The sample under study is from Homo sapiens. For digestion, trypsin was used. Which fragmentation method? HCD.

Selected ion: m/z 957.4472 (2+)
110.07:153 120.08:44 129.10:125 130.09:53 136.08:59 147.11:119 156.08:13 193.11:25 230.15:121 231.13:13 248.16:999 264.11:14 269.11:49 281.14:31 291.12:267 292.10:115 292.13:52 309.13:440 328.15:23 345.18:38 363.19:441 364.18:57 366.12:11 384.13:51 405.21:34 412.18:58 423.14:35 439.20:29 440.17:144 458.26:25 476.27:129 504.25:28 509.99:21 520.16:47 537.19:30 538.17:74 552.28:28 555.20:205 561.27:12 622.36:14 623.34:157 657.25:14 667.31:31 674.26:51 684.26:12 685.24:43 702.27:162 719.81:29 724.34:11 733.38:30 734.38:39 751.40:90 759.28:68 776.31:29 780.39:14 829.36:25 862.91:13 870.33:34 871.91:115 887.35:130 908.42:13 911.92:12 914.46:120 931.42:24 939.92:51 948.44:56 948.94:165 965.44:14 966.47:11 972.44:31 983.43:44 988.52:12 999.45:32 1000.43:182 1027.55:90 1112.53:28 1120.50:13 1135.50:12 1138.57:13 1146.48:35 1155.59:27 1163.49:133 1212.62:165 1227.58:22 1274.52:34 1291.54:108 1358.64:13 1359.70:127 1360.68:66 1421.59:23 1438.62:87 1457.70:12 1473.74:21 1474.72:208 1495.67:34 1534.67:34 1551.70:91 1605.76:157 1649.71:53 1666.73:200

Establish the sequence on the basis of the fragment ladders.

For the precursor at m/z 957.4472 in charge state 2+, the neutral mass is 1912.880 Da.

y ladder, read from the C-terminal end, beginning with water plus a proton (19.018):
y1 147.11: +128.09 = K
y2 248.16: +101.05 = T
y3 363.19: +115.03 = possibly D
y4 476.27: +113.08 = L/I
y5 623.34: +147.07 = F
y6 751.40: +128.06 = Q
y7 914.46: +163.06 = Y
y8 1027.55: +113.09 = L/I
y10 1212.62: +185.07 = a gap that may be A + N, or G + Q (this step gives no order)
y11 1359.70: +147.08 = F
y12 1474.72: +115.02 = D
y13 1605.76: +131.04 = M
From the last y ion to the whole peptide (MH+): 308.13 = unidentified residues

With a proton (1.007) as the starting point, the b ladder from the N-terminus reads:
b 309.13: +308.12 = unidentified residues
b 440.17: +131.04 = M
b 555.20: +115.03 = D
b 702.27: +147.07 = F
b 759.28: +57.01 = G
b 887.35: +128.07 = Q
b 1000.43: +113.08 = L/I
b 1163.49: +163.06 = Y
b 1291.54: +128.05 = Q
b 1438.62: +147.08 = F
b 1551.70: +113.08 = L/I
b 1666.73: +115.03 = possibly D
Subtract the last b ion from the whole peptide (MH+, less water): 229.15 = a gap that may be K + T (this step gives no order)

What the steps support is (308.12 Da)MDFGQLYQFL(115.03 Da)TK; they leave the rest open. L is written for L/I.

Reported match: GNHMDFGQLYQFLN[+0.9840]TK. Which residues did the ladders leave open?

- GNH: calculated 308.123, observed 308.12
- N[+0.9840]: calculated 115.027, observed 115.03
Total: 1912.878 Da calculated, 1912.880 Da from the precursor.

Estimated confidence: almost certain, 99%
Ions assigned: 147.11 -> y1, 248.16 -> y2, 363.19 -> y3, 476.27 -> y4, 623.34 -> y5, 751.40 -> y6, 914.46 -> y7, 1027.55 -> y8, 1212.62 -> y10, 1359.70 -> y11, 1474.72 -> y12, 1605.76 -> y13, 871.91 -> y14++, 309.13 -> b3, 440.17 -> b4, 555.20 -> b5, 702.27 -> b6, 759.28 -> b7, 887.35 -> b8, 1000.43 -> b9, 1163.49 -> b10, 1291.54 -> b11, 1438.62 -> b12, 719.81 -> b12++, 1551.70 -> b13, 1666.73 -> b14, 129.10 -> y1-H2O, 130.09 -> y1-NH3, 230.15 -> y2-H2O, 231.13 -> y2-NH3, 345.18 -> y3-H2O, 458.26 -> y4-H2O, 733.38 -> y6-H2O, 1138.57 -> y9-NH3, 1457.70 -> y12-NH3, 862.91 -> y14-H2O++, 291.12 -> b3-H2O, 423.14 -> b4-NH3, 537.19 -> b5-H2O, 538.17 -> b5-NH3, 684.26 -> b6-H2O, 685.24 -> b6-NH3, 870.33 -> b8-NH3, 1146.48 -> b10-NH3, 1274.52 -> b11-NH3, 1421.59 -> b12-NH3, 1534.67 -> b13-NH3, 1649.71 -> b14-NH3, 281.14 -> a3, 412.18 -> a4, 972.44 -> a9, 1135.50 -> a10, 948.44 -> precursor-H2O++, 948.94 -> precursor-NH3++, 269.11 -> internal-HM, 292.13 -> internal-YQ, 384.13 -> internal-HMD, 405.21 -> internal-QLY, 439.20 -> internal-YQF, 504.25 -> internal-QFLN[+0.9840], 552.28 -> internal-LYQF, 110.07 -> Imm-H, 120.08 -> Imm-F, 136.08 -> Imm-Y